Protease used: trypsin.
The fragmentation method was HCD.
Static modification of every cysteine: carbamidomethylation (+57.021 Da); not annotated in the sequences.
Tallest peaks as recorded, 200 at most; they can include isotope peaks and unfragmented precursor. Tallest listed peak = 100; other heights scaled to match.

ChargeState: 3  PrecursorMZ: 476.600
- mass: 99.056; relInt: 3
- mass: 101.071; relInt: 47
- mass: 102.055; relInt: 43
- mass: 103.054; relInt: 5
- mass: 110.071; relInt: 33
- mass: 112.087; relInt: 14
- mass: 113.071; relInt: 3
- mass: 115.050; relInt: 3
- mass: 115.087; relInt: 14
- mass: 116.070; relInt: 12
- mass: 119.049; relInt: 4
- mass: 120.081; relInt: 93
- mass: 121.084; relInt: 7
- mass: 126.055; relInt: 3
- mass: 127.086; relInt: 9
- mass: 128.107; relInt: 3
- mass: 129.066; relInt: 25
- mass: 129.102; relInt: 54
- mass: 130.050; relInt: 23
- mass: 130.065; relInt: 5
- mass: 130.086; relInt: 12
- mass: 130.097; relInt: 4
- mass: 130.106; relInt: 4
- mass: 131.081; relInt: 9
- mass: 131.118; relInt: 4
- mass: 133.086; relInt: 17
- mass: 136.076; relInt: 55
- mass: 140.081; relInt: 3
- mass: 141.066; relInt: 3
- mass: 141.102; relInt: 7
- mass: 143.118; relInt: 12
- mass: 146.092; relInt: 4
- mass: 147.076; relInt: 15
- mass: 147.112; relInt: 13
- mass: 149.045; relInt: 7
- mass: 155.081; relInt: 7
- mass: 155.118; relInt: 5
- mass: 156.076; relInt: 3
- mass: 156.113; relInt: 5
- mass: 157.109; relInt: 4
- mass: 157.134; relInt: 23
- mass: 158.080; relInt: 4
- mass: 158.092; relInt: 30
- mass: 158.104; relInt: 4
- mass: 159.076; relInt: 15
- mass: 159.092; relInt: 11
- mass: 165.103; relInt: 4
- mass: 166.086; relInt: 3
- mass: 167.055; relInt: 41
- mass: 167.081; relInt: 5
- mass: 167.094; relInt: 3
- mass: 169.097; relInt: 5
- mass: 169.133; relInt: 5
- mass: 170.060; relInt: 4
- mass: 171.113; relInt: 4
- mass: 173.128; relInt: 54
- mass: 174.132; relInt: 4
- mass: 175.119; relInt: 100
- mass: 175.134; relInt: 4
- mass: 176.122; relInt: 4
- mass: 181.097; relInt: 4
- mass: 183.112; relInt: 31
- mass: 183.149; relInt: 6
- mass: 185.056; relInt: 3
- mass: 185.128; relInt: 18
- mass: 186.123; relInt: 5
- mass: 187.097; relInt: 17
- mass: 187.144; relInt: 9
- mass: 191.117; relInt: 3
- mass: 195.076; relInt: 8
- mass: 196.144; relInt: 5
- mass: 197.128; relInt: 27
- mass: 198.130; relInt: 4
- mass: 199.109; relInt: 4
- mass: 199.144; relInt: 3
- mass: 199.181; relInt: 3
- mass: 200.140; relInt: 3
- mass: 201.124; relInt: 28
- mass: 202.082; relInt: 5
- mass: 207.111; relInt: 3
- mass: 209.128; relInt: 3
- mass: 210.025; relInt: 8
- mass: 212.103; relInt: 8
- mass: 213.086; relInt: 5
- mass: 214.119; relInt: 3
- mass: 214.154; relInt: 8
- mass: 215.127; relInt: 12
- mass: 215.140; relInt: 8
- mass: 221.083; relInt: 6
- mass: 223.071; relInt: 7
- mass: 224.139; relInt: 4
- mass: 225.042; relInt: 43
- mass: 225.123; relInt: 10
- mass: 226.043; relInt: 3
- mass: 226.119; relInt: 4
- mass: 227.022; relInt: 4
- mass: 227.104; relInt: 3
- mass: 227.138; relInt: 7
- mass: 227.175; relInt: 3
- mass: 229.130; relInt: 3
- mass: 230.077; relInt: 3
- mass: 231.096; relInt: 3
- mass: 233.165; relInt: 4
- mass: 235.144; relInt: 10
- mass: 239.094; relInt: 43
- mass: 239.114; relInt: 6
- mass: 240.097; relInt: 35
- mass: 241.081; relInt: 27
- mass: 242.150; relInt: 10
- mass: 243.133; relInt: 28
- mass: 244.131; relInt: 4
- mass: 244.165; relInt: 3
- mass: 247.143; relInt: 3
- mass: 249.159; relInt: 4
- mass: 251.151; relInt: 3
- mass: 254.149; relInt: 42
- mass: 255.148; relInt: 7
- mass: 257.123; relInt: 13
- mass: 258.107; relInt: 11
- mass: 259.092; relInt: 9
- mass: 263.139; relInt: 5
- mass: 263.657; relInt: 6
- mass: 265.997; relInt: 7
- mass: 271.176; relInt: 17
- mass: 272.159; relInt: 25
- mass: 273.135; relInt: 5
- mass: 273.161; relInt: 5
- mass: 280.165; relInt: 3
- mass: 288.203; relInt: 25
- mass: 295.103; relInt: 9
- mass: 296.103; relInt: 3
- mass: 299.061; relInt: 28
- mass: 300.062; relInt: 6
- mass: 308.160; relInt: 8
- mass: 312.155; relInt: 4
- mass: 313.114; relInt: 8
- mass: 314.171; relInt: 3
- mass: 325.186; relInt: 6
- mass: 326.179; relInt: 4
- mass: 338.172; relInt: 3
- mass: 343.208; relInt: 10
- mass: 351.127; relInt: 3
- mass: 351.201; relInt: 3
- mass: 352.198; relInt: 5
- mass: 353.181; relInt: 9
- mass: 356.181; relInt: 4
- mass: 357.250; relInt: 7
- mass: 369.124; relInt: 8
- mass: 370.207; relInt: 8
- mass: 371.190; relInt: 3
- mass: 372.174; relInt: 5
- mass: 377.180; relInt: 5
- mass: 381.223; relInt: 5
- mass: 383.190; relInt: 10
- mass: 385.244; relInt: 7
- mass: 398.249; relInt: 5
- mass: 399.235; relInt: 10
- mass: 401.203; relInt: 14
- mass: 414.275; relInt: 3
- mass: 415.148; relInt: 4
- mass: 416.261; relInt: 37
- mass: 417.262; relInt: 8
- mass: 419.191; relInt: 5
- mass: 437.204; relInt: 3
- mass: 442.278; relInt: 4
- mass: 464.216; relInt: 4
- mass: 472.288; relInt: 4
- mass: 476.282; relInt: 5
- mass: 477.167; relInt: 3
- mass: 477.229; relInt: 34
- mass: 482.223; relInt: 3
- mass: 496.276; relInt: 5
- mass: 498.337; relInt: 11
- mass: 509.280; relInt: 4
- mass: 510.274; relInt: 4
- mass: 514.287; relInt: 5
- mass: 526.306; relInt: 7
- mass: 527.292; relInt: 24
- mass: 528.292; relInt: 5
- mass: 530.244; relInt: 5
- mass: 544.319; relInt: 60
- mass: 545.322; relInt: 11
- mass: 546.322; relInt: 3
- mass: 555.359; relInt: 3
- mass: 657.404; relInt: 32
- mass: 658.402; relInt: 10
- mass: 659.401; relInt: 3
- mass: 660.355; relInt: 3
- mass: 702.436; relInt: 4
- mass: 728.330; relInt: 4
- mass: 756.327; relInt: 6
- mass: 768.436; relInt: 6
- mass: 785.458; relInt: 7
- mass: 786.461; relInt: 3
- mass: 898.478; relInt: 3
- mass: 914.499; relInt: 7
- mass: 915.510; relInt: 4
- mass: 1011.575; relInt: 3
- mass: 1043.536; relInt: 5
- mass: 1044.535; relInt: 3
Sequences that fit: {"ISALEEQLQQIR": 0.99}
Modifications: none
Molecular formula: C61H106N18O21
Calculated monoisotopic mass: 1426.7780 Da
Share of listed intensity explained: 36%
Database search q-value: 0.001
Observed mass: 1426.778 Da
Termini: one end was not made by the enzyme
Stretches of unproven order: I1-S2
Peak annotations:
y1	175.119
y4	544.319
a2	173.128
imm(Q)	101.071
imm(E)	102.055
b3-H2O	254.149
y3	416.261
y5	657.404
b2-H2O	183.112
y1-NH3	158.092
b2	201.124
b3	272.159
y2	288.203
y4-NH3	527.292
y2-NH3	271.176
imm(R-NH3)	112.087
internal SALE	401.203
y4 13C	545.322
y3-NH3	399.235
y5 13C	658.402
internal EQL-H2O	353.181
y3 13C	417.262
internal QLQ	370.207
a4	357.250
y7	914.499
b4	385.244
y4-H2O	526.306
y6	785.458
y6-NH3	768.436
y3-H2O	398.249
internal LEE	372.174
b3 13C	273.161
b5-H2O	496.276
b5	514.287
y4-NH3 13C	528.292
a2 13C	174.132
y1-H2O	157.109
y1 13C	176.122
a3	244.165
internal EQL	371.190
internal ALE	314.171
y6 13C	786.461
y5 13C2	659.401
y4 13C2	546.322